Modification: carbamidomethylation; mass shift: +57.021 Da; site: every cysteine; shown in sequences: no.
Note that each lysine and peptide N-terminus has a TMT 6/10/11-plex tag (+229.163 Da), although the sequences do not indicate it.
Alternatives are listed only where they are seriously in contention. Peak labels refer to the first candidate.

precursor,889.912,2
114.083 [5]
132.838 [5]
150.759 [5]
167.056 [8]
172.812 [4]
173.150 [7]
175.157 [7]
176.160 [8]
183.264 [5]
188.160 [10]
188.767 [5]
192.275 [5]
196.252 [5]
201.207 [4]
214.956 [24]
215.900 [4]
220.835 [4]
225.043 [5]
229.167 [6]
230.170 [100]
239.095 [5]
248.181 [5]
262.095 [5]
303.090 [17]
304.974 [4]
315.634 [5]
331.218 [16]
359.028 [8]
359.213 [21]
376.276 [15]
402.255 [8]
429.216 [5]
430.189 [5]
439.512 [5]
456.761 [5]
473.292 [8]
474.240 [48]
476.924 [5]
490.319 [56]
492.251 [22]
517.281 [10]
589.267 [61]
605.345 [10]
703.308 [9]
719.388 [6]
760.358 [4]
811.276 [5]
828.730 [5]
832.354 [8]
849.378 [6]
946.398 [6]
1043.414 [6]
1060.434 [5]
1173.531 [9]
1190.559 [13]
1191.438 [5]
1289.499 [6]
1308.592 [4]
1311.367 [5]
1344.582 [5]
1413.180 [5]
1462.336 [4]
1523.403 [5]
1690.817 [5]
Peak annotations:
cleaved tag	230.170
a1	331.218
b1	359.213
y1	376.276
y2-NH3	473.292
b2	474.240
y2	490.319
b3	589.267
y3	605.345
b4	703.308
y4	719.388
b5	832.354
b6	946.398
b7-NH3	1043.414
b7	1060.434
y8-NH3	1173.531
y8	1190.559
b9	1289.499
Top candidate: EDN[+0.9840]NENNNDNK
Est. probability: 0.99
Runners-up: none found
Molecular formula: C64[13C]8H113N19[15N]2O31; Share of listed intensity explained: 58%; Cleavages seen: 10 of 10; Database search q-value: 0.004; Protein: threonine--tRNA ligase (PF3D7_1126000, Q8IIA4); Position in protein: 281-291; Observed mass: 1777.809 Da; Residues whose order the peaks leave open: none

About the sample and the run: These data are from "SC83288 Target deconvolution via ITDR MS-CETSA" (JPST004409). Sample species: Plasmodium falciparum. Sample conditions: run type: fraction series; material: live cells; treatment: SC83288 dose series and vehicle (DMSO); thermal challenge temperature: 37 °C; TMT channels: 10-point SC83288 concentration range and DMSO; fraction: 8. Digestion of the proteins employed trypsin. Run on Q Exactive, fragmented with HCD.